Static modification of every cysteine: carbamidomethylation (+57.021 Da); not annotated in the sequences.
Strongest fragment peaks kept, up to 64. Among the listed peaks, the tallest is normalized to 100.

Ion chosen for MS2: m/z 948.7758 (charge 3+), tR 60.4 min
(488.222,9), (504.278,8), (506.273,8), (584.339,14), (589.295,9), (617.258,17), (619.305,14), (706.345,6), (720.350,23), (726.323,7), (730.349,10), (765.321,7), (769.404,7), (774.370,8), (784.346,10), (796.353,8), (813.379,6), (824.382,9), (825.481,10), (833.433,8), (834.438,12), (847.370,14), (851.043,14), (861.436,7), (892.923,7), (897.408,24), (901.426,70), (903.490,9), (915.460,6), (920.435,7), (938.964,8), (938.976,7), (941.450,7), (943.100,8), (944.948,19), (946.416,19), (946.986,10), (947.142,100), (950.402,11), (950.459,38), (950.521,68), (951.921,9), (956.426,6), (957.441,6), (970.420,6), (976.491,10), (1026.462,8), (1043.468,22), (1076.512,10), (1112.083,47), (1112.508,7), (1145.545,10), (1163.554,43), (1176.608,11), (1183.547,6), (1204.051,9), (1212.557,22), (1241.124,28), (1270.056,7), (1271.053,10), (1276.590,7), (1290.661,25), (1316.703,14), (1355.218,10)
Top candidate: SSVFPTSSYSPPEDSLSQDITDTVER
Est. probability: 0.90
Monoisotopic mass: 2843.2985 Da | Mass error: +2.5 ppm | Intensity explained: 29% | Bonds covered: 11 of 25 | Order taken from the database: S1-F4, P5-T6, P11-L16, Q18-D19, T21-D22, T23-R26
Peaks accounted for:
y4: 504.278
b6: 619.305
b7: 706.345
y6: 720.350
y7: 833.433
y16-NH3++: 892.923
y16++: 901.426
precursor-NH3+++: 943.100
y17++: 944.948
b9: 956.426
y18++: 1026.462
b10: 1043.468
y9: 1076.512
y10-H2O: 1145.545
y10: 1163.554
y22-NH3++: 1204.051
y22++: 1212.557

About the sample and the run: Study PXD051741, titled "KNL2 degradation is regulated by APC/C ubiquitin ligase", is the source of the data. The specimen is from Arabidopsis thaliana. Conditions of this sample: extract: IgG bead affinity purification, in-gel tryptic digest. Proteins were cut into peptides with trypsin. The peptides were measured on maXis.